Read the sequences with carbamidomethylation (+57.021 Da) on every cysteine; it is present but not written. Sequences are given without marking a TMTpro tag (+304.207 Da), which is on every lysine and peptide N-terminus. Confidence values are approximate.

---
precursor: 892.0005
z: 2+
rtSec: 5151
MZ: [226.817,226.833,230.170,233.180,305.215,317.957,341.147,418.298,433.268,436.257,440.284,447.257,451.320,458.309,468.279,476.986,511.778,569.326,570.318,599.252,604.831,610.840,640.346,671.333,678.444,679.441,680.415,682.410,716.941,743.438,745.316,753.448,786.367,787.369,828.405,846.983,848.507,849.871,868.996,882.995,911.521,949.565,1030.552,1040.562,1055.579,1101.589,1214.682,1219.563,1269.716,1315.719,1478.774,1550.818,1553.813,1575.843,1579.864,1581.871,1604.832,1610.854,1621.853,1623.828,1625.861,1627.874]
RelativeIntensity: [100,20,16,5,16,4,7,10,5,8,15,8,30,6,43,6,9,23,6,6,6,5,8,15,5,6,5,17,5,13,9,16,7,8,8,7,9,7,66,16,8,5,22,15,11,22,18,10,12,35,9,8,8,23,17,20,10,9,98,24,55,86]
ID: YTLAGTEVS[Formyl]ALLGR
Reliability: 85%
Modifications: formylation on S9
Theoretical neutral mass: 1781.9848 Da
Error: +0.9 ppm
Share of listed intensity explained: 26%
Measured neutral mass: 1781.986 Da
Identified fragments:
- 458.309: y4
- 743.438: y7
- 1030.552: y10
- 1101.589: y11
- 1214.682: y12
- 1315.719: y13
- 468.279: b1
- 569.326: b2
- 682.410: b3
- 753.448: b4
- 911.521: b6
- 1040.562: b7
- 440.284: a1
- 882.995: parent-H2O^2+
- 305.215: whole tag

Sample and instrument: The proteins underwent trypsin digestion. Note that the instrument was Orbitrap Fusion Lumos.